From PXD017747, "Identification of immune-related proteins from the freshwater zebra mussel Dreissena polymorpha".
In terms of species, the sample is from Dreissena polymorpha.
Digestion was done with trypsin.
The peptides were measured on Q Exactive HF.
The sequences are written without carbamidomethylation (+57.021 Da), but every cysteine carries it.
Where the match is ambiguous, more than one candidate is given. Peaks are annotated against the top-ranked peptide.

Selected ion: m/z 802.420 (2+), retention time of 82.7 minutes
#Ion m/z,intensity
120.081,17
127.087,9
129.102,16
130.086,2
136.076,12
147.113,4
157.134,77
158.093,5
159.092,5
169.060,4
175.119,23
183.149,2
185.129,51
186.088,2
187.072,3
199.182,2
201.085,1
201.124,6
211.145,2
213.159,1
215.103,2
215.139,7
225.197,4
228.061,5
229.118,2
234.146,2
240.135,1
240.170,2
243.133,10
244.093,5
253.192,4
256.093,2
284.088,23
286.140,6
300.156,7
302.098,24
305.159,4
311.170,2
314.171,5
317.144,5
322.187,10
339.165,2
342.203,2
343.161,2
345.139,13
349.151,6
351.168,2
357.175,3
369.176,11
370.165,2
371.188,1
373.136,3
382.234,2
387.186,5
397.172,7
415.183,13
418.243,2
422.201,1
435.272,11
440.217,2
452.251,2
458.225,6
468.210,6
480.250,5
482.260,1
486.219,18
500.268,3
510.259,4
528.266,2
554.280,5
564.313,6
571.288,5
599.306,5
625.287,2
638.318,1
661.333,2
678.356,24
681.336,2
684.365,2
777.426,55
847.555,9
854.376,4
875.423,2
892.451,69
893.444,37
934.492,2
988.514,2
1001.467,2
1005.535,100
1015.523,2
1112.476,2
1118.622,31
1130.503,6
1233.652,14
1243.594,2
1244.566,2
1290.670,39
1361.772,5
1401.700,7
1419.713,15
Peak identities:
m/z 175.119: y_1 +R
m/z 322.187: y_2 +F
m/z 435.272: y_3 +I
m/z 564.313: y_4 +E
m/z 678.356: y_5 +N
m/z 777.426: y_6 +V
m/z 892.451: y_7 +D
m/z 1005.535: y_8 +L
m/z 1118.622: y_9 +I
m/z 1233.652: y_10 +D
m/z 1290.670: y_11 +G
m/z 1419.713: y_12 +E
m/z 185.129: b_2 +AL
m/z 314.171: b_3 +E
m/z 486.219: b_5 +GD
m/z 599.306: b_6 +I
m/z 158.093: y_1-NH3
m/z 305.159: y_2-NH3
m/z 418.243: y_3-NH3
m/z 661.333: y_5-NH3
m/z 875.423: y_7-NH3
m/z 988.514: y_8-NH3
m/z 1401.700: y_12-H2O
m/z 468.210: b_5-H2O
m/z 157.134: a_2
m/z 458.225: a_5
m/z 169.060: int EG-H2O
m/z 187.072: int EG
m/z 201.124: int DI-CO
m/z 215.103: int DV
m/z 215.139: int LE-CO
m/z 229.118: int DI
m/z 243.133: int LE
m/z 244.093: int NE
m/z 284.088: int EGD-H2O
m/z 286.140: int GDI
m/z 300.156: int LEG
m/z 302.098: int EGD
m/z 339.165: int NEI-H2O
m/z 342.203: int DIL
m/z 343.161: int VNE
m/z 357.175: int NEI
m/z 415.183: int LEGD
m/z 120.081: imm F
Top candidate: ALEGDILDVNEIFR
Certainty: 99%
Other contenders: none
Mods: none; Formula: C71H114N18O24; Theoretical neutral mass: 1602.8253 Da; Explained intensity: 75%; Protein match: t-SNARE coiled-coil homology domain-containing protein (DPMN_006300, A0A9D4MV06); Species: Dreissena polymorpha; Order not shown by the fragments: A1-L2